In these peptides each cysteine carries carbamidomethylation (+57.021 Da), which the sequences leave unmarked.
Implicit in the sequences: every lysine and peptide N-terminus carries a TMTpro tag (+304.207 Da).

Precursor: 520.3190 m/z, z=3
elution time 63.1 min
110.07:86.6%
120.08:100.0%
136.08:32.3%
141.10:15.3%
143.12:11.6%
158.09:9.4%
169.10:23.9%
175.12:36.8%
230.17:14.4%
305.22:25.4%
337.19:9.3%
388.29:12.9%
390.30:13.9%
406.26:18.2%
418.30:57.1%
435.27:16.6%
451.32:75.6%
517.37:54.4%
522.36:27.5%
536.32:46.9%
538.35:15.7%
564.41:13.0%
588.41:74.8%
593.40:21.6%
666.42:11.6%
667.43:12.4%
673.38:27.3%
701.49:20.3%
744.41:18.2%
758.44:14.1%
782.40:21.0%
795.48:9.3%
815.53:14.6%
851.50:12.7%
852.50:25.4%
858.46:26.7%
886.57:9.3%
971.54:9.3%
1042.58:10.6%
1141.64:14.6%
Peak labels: 175.12 [y1 +R], 435.27 [y3 +FL], 536.32 [y4 +T], 673.38 [y5 +H], 337.19 [y5++], 744.41 [y6 +A], 858.46 [y7 +N], 971.54 [y8 +L], 1042.58 [y9 +A], 1141.64 [y10 +V], 418.30 [b1 +I], 517.37 [b2 +V], 588.41 [b3 +A], 701.49 [b4 +L], 815.53 [b5 +N], 886.57 [b6 +A], 158.09 [y1-NH3], 390.30 [a1], 110.07 [immonium H], 120.08 [immonium F], 305.22 [cleaved tag]
Peptide: IVALNAHTFLR
Confidence: 99%
Other candidates: none close
PTMs: only the fixed ones; Formula: C66[13C]7H120N18[15N]2O17; Matched intensity: 64%; Backbone bonds with an ion: 9 of 10; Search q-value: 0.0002

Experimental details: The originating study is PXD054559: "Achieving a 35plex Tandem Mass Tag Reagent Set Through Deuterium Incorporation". Source species: Homo sapiens. Recorded for this sample: material: cells. The peptides result from digestion with trypsin. Fragment ions were generated by HCD.